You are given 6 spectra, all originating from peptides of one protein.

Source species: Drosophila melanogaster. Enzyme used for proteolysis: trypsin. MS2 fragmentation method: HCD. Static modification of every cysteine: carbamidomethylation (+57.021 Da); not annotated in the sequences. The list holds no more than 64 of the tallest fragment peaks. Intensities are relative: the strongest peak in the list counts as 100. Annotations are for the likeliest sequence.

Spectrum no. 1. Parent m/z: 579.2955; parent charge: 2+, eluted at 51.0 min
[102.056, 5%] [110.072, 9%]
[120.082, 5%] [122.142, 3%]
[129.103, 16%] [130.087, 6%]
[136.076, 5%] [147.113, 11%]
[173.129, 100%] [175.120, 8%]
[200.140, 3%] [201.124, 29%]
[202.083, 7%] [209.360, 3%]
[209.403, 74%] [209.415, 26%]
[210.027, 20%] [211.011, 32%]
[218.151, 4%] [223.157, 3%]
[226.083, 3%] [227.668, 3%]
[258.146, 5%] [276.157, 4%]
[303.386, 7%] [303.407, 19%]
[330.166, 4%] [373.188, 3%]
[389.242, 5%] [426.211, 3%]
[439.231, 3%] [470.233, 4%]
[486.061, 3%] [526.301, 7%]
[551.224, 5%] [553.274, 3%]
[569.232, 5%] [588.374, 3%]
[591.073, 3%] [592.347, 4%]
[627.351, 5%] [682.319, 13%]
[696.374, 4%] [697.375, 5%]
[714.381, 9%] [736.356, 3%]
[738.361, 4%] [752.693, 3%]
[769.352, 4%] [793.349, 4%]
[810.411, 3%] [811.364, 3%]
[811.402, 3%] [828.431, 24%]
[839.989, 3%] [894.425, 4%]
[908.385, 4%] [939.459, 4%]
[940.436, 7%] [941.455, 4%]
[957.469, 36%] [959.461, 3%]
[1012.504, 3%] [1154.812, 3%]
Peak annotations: 102.056 [E immonium]; 110.072 [H immonium]; 129.103 [y1-H2O+]; 130.087 [y1-NH3+]; 147.113 [y1+]; 173.129 [a2+]; 201.124 [b2+]; 202.083 [NS internal]; 258.146 [y2-H2O+]; 276.157 [y2+]; 330.166 [b3+]; 389.242 [y3+]; 439.231 [STHI internal]; 470.233 [y8-H2O++]; 526.301 [y4+]; 627.351 [y5+]; 696.374 [y6-H2O+]; 714.381 [y6+]; 769.352 [b7+]; 810.411 [y7-H2O+]; 811.402 [y7-NH3+]; 828.431 [y7+]; 939.459 [y8-H2O+]; 940.436 [y8-NH3+]; 957.469 [y8+]
Proposed sequence: SLENSTHIEK [99%]

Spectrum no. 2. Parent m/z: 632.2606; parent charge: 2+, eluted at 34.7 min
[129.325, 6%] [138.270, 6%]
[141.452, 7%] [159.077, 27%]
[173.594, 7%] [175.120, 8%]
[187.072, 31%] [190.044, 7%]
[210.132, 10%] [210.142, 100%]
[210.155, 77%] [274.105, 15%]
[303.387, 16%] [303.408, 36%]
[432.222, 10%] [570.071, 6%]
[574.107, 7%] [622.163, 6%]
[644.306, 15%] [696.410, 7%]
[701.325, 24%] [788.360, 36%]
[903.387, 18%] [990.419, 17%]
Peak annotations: 159.077 [a2+]; 175.120 [y1+]; 187.072 [b2+]; 274.105 [b3+]; 432.222 [y3+]; 644.306 [y5+]; 701.325 [y6+]; 788.360 [y7+]; 903.387 [y8+]; 990.419 [y9+]
Proposed sequence: DASSDSGPDEQR [99%]

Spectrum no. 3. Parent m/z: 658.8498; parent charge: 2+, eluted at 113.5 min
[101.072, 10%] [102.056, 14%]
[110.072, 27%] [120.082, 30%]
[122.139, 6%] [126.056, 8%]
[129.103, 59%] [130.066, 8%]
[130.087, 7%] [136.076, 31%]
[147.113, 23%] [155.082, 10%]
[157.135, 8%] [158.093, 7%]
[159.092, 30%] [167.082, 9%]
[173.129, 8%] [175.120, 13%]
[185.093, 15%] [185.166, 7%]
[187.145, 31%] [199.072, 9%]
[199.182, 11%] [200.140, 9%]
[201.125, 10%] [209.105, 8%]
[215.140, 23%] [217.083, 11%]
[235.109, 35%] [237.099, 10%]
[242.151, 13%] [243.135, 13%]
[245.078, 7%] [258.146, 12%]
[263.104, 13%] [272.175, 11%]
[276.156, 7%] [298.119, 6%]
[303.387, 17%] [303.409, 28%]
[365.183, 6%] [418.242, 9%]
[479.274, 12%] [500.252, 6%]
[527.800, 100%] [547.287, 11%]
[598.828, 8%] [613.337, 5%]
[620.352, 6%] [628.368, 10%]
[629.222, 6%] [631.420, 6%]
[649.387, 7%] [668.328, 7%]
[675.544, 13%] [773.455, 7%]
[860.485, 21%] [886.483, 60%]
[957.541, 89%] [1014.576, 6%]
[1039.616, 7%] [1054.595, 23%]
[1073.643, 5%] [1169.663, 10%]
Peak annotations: 102.056 [E immonium]; 120.082 [F immonium]; 158.093 [y1-NH3+]; 175.120 [y1+]; 235.109 [a2+]; 263.104 [b2+]; 418.242 [y4+]; 479.274 [y9++]; 527.800 [y10++]; 547.287 [y5+]; 773.455 [y7+]; 860.485 [y8+]; 957.541 [y9+]; 1054.595 [y10+]
Proposed sequence: DFPPSLLEATAR [99%]

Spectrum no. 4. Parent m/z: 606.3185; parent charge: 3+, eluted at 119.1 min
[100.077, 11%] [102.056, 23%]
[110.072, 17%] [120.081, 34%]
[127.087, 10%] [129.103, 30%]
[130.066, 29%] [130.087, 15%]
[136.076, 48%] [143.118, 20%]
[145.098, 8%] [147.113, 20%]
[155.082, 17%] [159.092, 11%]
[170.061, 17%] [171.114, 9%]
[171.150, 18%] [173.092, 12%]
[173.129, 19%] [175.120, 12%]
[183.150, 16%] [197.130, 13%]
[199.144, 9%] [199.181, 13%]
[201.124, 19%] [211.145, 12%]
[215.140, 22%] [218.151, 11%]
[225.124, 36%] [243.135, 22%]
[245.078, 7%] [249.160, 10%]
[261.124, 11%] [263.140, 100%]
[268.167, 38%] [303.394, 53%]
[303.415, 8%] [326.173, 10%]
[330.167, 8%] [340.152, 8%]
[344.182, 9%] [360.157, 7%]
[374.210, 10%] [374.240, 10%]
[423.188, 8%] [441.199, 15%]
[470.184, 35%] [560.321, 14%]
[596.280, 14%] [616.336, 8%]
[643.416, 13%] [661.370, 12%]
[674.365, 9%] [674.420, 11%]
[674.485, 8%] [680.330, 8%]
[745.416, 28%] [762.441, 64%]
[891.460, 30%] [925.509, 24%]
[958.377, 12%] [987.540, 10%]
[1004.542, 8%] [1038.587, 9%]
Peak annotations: 102.056 [a1+]; 129.103 [y1-H2O+]; 130.087 [y1-NH3+]; 147.113 [y1+]; 159.092 [W immonium]; 201.124 [y2-NH3+]; 215.140 [a2+]; 218.151 [y2+]; 225.124 [b2-H2O+]; 243.135 [b2+]; 268.167 [GPL internal]; 326.173 [LET-H2O internal]; 330.167 [a3+]; 340.152 [b3-H2O+]; 344.182 [LET internal]; 374.240 [y4+]; 441.199 [b4-H2O+]; 560.321 [y5+]; 661.370 [y6+]; 891.460 [y8+]; 1004.542 [y9+]
Proposed sequence: ELDTVTGPLETTWGVAK [99%]

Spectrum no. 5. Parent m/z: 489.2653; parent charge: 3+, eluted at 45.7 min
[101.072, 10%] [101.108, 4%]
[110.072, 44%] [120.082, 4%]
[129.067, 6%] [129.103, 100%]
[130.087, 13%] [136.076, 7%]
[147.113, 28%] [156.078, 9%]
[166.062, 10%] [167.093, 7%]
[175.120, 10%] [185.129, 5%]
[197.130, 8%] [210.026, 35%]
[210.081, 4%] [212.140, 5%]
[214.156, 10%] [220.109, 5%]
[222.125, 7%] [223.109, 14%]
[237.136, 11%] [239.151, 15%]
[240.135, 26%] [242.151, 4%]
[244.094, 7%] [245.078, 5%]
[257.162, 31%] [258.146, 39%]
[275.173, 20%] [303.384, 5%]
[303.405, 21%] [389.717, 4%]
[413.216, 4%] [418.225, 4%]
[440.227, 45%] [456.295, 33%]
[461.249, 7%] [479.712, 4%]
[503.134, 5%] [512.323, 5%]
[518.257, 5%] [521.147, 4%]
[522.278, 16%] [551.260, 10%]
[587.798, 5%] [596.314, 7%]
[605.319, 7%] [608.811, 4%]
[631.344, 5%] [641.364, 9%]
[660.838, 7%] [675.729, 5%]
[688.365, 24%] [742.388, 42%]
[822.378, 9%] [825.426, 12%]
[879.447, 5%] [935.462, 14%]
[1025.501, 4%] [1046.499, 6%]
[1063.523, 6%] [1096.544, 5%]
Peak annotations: 101.072 [Q immonium]; 101.108 [a1+]; 110.072 [H immonium]; 129.103 [y1-H2O+]; 130.087 [y1-NH3+]; 147.113 [y1+]; 212.140 [b4-H2O++]; 239.151 [b2-H2O+]; 240.135 [b2-NH3+]; 257.162 [b2+]; 258.146 [y2-NH3+]; 275.173 [y2+]; 389.717 [b7++]; 413.216 [y7++]; 418.225 [b8++]; 512.323 [b5+]; 518.257 [y4+]; 587.798 [b11-NH3++]; 596.314 [b11++]; 605.319 [y11++]; 631.344 [y5+]; 641.364 [b6+]; 660.838 [y12-NH3++]; 688.365 [y6+]; 825.426 [y7+]; 1025.501 [y9+]; 1096.544 [y10+]
Proposed sequence: KQLAAEHGLQDQK [99%]

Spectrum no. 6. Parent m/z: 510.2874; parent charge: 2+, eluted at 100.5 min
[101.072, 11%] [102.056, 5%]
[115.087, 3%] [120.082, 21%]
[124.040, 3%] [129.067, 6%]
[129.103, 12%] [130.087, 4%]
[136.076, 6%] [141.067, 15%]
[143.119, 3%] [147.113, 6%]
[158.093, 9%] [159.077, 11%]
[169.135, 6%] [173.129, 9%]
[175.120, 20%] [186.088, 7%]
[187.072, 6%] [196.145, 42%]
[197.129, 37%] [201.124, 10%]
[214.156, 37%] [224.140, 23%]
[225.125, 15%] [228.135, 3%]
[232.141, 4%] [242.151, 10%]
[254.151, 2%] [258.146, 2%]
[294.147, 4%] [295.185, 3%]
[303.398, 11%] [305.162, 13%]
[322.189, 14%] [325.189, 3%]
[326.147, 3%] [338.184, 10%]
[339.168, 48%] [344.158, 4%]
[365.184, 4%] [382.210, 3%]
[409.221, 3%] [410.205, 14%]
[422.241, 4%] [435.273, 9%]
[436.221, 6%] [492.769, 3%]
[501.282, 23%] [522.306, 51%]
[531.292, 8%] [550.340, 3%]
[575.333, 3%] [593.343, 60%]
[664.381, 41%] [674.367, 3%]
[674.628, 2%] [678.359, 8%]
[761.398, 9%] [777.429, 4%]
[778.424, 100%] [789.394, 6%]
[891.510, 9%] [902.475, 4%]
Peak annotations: 101.072 [a1+]; 120.082 [F immonium]; 141.067 [AS-H2O internal]; 158.093 [y1-NH3+]; 159.077 [AS internal]; 173.129 [SI-CO internal]; 175.120 [y1+]; 186.088 [NA internal]; 201.124 [SI internal]; 214.156 [a2+]; 224.140 [b2-H2O+]; 225.125 [b2-NH3+]; 228.135 [LN internal]; 242.151 [b2+]; 305.162 [y2-NH3+]; 322.189 [y2+]; 338.184 [b3-H2O+]; 339.168 [b3-NH3+]; 344.158 [NAAS internal]; 409.221 [b4-H2O+]; 410.205 [b4-NH3+]; 435.273 [y3+]; 501.282 [p-H2O++]; 522.306 [y4+]; 575.333 [y5-H2O+]; 593.343 [y5+]; 664.381 [y6+]; 761.398 [y7-NH3+]; 778.424 [y7+]; 891.510 [y8+]
Proposed sequence: QLNAASIFR [99%]

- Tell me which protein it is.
  LD37516p (Dmel\CG11771, Q9VC06).

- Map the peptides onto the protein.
  QLNAASIFR (93-101), ELDTVTGPLETTWGVAK (102-118), DASSDSGPDEQR (159-170), DFPPSLLEATAR (231-242), SLENSTHIEK (292-301), KQLAAEHGLQDQK (380-392).

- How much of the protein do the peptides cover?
  Sequence coverage is 10% (73 of 730 residues).